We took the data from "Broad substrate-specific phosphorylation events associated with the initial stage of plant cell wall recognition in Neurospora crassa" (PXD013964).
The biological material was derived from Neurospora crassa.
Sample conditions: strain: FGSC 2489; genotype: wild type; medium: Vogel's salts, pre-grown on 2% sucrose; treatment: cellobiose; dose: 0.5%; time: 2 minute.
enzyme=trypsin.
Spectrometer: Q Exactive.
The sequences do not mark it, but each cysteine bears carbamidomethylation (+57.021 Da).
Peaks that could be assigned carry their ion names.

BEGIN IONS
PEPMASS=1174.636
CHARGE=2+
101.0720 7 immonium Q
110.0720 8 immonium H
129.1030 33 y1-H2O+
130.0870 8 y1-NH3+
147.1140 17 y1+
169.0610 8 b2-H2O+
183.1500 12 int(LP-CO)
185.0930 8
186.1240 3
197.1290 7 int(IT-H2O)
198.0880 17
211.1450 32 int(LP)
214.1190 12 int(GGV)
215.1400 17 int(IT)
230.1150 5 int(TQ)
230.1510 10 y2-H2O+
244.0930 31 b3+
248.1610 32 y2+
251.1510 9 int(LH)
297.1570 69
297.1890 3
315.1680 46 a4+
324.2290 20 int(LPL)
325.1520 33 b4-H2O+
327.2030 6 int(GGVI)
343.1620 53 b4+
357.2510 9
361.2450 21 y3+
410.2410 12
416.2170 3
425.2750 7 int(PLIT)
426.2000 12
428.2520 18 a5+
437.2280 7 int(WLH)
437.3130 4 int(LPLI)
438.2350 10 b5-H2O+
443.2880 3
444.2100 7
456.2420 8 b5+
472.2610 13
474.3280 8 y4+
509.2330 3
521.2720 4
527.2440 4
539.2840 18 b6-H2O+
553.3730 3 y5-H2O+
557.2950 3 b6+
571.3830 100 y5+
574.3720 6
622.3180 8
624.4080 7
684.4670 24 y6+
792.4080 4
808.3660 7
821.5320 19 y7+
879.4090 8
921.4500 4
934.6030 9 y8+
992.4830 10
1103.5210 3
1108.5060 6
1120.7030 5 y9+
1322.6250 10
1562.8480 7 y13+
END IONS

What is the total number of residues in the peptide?
21 residues.

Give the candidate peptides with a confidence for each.
EGGVITTQAENQWLHLPLITK
ID confidence: near certain, 99%